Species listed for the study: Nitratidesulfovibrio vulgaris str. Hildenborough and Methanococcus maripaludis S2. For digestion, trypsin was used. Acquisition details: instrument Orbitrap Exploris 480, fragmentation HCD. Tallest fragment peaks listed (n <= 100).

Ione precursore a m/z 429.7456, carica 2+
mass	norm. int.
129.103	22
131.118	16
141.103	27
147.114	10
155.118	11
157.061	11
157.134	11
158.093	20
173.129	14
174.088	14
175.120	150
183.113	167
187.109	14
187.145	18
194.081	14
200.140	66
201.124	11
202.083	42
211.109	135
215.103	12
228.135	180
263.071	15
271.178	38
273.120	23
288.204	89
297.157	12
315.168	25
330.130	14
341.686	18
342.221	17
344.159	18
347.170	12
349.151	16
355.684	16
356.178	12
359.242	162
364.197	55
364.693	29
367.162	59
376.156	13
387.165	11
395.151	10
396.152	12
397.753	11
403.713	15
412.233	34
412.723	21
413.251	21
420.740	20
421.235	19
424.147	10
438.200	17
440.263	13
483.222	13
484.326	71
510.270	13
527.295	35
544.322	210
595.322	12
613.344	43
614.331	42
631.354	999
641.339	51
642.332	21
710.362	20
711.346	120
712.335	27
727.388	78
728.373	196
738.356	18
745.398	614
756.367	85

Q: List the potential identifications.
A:
  LNSNAALR	99%

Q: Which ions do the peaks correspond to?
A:
| m/z | ion |
|---|---|
| 175.120 | y1 |
| 288.204 | y2 |
| 359.242 | y3 |
| 544.322 | y5 |
| 631.354 | y6 |
| 745.398 | y7 |
| 228.135 | b2 |
| 315.168 | b3 |
| 158.093 | y1-NH3 |
| 271.178 | y2-NH3 |
| 413.251 | y4-NH3 |
| 527.295 | y5-NH3 |
| 613.344 | y6-H2O |
| 614.331 | y6-NH3 |
| 727.388 | y7-H2O |
| 728.373 | y7-NH3 |
| 364.197 | y7-H2O++ |
| 364.693 | y7-NH3++ |
| 211.109 | b2-NH3 |
| 297.157 | b3-H2O |
| 483.222 | b5-NH3 |
| 200.140 | a2 |
| 420.740 | prec-H2O++ |
| 421.235 | prec-NH3++ |
| 174.088 | internal NS-CO |
| 202.083 | internal NS |
| 273.120 | internal SNA |
| 344.159 | internal SNAA |
| 387.165 | internal NSNA |

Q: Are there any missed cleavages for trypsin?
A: No site was missed.

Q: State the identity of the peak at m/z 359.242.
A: The peak at m/z 359.242 is y3: the last 3 residues (ALR), charge 1+.

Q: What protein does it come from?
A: Phosphomethylpyrimidine synthase (thiC, Q72C73, Nitratidesulfovibrio vulgaris), residues 4 to 11.